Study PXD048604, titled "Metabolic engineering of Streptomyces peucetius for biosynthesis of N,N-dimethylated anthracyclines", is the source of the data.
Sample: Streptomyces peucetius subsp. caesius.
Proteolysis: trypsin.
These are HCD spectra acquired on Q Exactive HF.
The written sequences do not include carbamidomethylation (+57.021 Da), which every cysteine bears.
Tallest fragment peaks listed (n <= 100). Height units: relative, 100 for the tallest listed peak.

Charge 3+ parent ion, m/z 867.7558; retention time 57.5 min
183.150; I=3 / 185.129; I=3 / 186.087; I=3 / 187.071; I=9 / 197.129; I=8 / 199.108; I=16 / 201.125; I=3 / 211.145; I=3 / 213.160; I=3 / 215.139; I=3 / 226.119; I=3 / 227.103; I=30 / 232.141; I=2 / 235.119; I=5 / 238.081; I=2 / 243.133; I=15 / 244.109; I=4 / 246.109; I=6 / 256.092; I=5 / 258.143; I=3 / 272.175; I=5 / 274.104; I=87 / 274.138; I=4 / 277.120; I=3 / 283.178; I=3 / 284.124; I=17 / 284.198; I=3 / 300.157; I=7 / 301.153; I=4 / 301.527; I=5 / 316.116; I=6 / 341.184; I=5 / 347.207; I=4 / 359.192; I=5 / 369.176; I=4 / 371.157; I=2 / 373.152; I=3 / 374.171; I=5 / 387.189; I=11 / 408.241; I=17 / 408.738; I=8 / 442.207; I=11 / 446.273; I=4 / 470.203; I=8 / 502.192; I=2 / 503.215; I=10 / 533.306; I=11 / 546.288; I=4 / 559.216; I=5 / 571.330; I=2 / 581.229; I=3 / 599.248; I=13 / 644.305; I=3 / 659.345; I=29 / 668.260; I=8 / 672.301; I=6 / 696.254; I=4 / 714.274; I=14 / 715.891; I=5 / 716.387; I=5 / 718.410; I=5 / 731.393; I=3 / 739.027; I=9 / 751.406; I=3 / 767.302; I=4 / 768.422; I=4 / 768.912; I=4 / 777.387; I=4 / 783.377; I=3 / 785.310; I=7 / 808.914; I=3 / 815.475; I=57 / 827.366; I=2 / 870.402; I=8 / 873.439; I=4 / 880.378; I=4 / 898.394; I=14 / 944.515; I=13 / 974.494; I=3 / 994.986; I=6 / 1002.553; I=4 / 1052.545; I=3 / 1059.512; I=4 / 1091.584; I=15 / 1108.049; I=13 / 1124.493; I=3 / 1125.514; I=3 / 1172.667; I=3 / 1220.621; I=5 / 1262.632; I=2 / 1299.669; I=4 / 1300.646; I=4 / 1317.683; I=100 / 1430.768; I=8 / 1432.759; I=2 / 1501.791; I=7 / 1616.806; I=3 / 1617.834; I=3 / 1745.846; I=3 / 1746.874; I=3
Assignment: SGELPEGWEDALPEFEPGKSVATR
Confidence: 0.99
Could also be: none in contention
Elemental formula: C115H173N29O40
Monoisotopic mass: 2600.2395 Da
Mass error: +2.3 ppm
Explained intensity: 74%
Backbone bonds with an ion: 16 of 23
Peak identities:
183.150: LP-CO internal
185.129: AL internal
187.071: GE internal
199.108: PE-CO internal
211.145: LP internal
215.139: EL-CO internal
227.103: PE internal
243.133: EL internal
244.109: GW internal
246.109: a3+
256.092: b3-H2O+
258.143: SVA internal
274.104: b3+
277.120: EF internal
283.178: PGK internal
284.124: PEG internal
300.157: GEL internal
316.116: EDA internal
347.207: y3+
359.192: a4+
369.176: b4-H2O+
373.152: EGW internal
374.171: PEF internal
387.189: b4+
408.241: y8++
446.273: y4+
470.203: PEGW internal
502.192: EGWE internal
503.215: PEFE internal
533.306: y5+
599.248: PEGWE internal
659.345: y12++
714.274: PEGWED internal
715.891: y13++
716.387: y13++ isotope
751.406: y14++
808.914: y15++
815.475: y8+
873.439: y16++
944.515: y9+
994.986: y18++
1059.512: y19++
1091.584: y10+
1108.049: y20++
1220.621: y11+
1299.669: y12-H2O+
1300.646: y12-NH3+
1317.683: y12+
1430.768: y13+
1501.791: y14+